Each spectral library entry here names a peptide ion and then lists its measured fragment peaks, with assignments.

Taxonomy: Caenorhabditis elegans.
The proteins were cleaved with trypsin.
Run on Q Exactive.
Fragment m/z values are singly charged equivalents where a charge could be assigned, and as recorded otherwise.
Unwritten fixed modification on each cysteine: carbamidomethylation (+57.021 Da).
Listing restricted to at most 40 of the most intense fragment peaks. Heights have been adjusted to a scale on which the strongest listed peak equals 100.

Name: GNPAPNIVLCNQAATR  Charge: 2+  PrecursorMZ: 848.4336
'140.789' '1'
'141.101' '4' PA-CO internal
'152.057' '2'
'159.182' '2'
'164.995' '1'
'169.097' '2' PA internal
'172.071' '8' b2
'175.119' '4' y1
'196.205' '2'
'198.087' '3'
'212.102' '14' NP internal
'241.130' '4' a3
'248.763' '2'
'269.124' '16' b3
'295.135' '2'
'312.166' '3' a4
'323.134' '10' b4-NH3
'325.185' '11' PNI internal
'340.160' '5' b4
'347.208' '2' y3
'424.255' '3' PNIV internal
'560.279' '8'
'660.349' '5' y6
'763.397' '2' b8
'820.372' '13' y7
'933.453' '22' y8
'1032.520' '21' y9
'1145.601' '5' y10
'1287.892' '2'
'1356.707' '100' y12
Conf.: very high